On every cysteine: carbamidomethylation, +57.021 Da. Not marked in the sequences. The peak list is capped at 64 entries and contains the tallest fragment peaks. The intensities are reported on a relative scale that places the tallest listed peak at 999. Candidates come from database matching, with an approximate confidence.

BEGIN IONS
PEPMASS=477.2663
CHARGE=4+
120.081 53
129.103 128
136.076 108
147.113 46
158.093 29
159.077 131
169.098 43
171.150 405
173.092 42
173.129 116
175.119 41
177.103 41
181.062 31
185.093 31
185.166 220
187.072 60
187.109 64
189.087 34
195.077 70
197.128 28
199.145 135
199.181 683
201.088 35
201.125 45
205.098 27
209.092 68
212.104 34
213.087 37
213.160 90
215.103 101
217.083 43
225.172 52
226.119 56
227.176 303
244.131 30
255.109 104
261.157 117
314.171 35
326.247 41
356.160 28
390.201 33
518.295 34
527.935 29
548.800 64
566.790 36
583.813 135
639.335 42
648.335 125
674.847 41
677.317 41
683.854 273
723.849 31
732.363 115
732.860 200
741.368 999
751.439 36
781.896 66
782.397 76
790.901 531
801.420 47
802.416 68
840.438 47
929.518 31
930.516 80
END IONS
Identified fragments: {"129.10": "y1-H2O", "136.08": "Y immonium", "147.11": "y1", "159.08": "int. DA-CO", "171.15": "int. VV-CO", "173.09": "int. AE-CO", "185.17": "int. LV-CO", "187.07": "int. DA", "187.11": "int. VD-CO", "189.09": "int. TD-CO", "199.15": "int. VV", "199.18": "a2", "201.09": "int. AE", "213.16": "int. LV", "215.10": "int. VD", "217.08": "int. TD", "227.18": "b2", "244.13": "y2-NH3", "261.16": "y2", "314.17": "int. VVD", "326.25": "b3", "390.20": "y3", "518.30": "y4", "583.81": "y9^2+", "639.34": "y10-H2O^2+", "648.34": "y10^2+", "674.85": "y11-H2O^2+", "683.85": "y11^2+", "732.36": "y12-H2O^2+", "732.86": "y12-NH3^2+", "741.37": "y12^2+", "781.90": "y13-H2O^2+", "782.40": "y13-H2O^2+ iso1", "790.90": "y13^2+", "840.44": "y14^2+"}
Likeliest peptide: LLVVDAETDRIYKENK, high, 99%
Mods: none
Molecular formula: C84H140N22O28
Calculated monoisotopic mass: 1905.0207 Da
Error: +8.0 ppm
Intensity explained: 80%
Cleavages seen: 10 of 15
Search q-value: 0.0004
Protein match: Na(+)/H(+) exchange regulatory cofactor NHE-RF1 (MGAL_10B090183, A0A8B6EU84)
Position in protein: 88-103
Neutral mass: 1905.036 Da

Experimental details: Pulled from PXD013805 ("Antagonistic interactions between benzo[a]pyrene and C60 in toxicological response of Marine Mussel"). The sample is from Mytilus galloprovincialis. Sample conditions: material: digestive gland. Protease for the digest: trypsin. Instrument = LTQ Orbitrap Velos.